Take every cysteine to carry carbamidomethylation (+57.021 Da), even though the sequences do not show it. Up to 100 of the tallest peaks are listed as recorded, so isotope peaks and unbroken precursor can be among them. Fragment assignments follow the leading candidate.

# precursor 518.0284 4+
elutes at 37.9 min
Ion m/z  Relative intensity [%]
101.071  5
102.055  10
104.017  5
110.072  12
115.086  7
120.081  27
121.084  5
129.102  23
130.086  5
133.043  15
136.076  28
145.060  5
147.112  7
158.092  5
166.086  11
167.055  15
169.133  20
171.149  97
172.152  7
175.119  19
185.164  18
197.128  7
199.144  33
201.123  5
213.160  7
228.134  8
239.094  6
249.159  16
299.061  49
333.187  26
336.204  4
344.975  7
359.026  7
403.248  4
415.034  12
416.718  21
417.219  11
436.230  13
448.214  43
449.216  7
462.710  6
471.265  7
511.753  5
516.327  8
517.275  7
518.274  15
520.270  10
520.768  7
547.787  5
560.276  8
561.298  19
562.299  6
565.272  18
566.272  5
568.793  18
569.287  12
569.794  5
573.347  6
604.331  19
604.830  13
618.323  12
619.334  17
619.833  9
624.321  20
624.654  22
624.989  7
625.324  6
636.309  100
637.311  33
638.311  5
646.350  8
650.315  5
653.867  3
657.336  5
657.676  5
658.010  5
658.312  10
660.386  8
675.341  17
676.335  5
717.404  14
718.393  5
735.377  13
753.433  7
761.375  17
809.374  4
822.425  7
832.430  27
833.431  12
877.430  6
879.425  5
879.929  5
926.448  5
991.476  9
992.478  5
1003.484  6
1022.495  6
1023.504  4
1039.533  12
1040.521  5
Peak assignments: 175.119 is y1 +R, 436.230 is y3 +NF, 565.272 is y4 +E, 636.309 is y5 +A, 735.377 is y6 +V, 832.430 is y7 +P, 416.718 is y7++, 1003.484 is y9 +GN, 624.321 is y17+++, 657.336 is y18+++ +V, 199.144 is b2 +VV, 619.334 is b12++, 717.404 is b14++ +PV, 158.092 is y1-NH3, 171.149 is a2, 471.265 is int(LNSR), 102.055 is imm E, 120.081 is imm F, 121.084 is imm F 13C, 172.152 is a2 13C, 417.219 is y7++ 13C, 566.272 is y4 13C, 619.833 is b12++ 13C, 624.654 is y17+++ 13C, 624.989 is y17+++ 13C2, 625.324 is y17+++ 13C3, 637.311 is y5 13C, 638.311 is y5 13C2, 657.676 is y18+++ 13C, 658.010 is y18+++ 13C2, 833.431 is y7 13C
Possible peptides:
1) VVLNSRPGKN(+0.98)GNPVAENFR - very likely, 90%
2) VVLN(+0.98)SRPGKNGNPVAENFR - long shot, 5%
Too few site-determining ions to place the modification firmly.
Mods: deamidation on N10; Bonds covered: 9 of 18; Source protein: Prostaglandin reductase 2 (PTGR2, Q8N8N7); Location: 6-24; Order not fixed by the main ion series: L3-N10, G11-N12, N17-F18

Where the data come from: The sample comes from Homo sapiens. Conditions of this sample: material: ejaculated spermatozoa. The proteins had been digested by trypsin. Dissociation method: HCD.